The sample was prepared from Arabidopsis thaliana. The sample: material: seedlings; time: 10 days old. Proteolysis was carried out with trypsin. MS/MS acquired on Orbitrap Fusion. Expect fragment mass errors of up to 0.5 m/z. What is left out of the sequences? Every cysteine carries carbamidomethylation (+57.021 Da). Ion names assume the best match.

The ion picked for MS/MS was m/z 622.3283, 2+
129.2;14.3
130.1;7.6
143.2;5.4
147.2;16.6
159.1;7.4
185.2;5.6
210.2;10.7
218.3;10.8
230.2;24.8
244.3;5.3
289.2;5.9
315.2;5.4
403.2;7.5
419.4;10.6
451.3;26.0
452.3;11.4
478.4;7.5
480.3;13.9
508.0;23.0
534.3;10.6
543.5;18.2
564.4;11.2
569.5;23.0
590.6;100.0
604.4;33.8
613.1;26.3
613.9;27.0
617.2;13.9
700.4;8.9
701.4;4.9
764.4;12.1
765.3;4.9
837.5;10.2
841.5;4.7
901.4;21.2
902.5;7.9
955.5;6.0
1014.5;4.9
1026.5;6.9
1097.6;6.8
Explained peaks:
129.2 → y1-H2O
147.2 → y1
159.1 → b2
218.3 → y2
230.2 → b3
289.2 → y3
315.2 → a4
403.2 → y4
451.3 → y8²⁺
478.4 → b9²⁺
480.3 → b5
508.0 → y9²⁺
534.3 → y10-H2O²⁺
543.5 → y10²⁺
613.1 → p-H2O²⁺
764.4 → y7
765.3 → y7 isotope
841.5 → b8
901.4 → y8
902.5 → y8 isotope
955.5 → b9
1014.5 → y9
1026.5 → b10
1097.6 → b11
Match: SAALHM[Oxidation]TINAAK (very high)
Chemical formula: C52H90N16O17S; Mass error: +2.4 ppm; Backbone bonds with an ion: 8 of 11; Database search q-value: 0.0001; Stretches of unproven order: S1-A2, M6-I8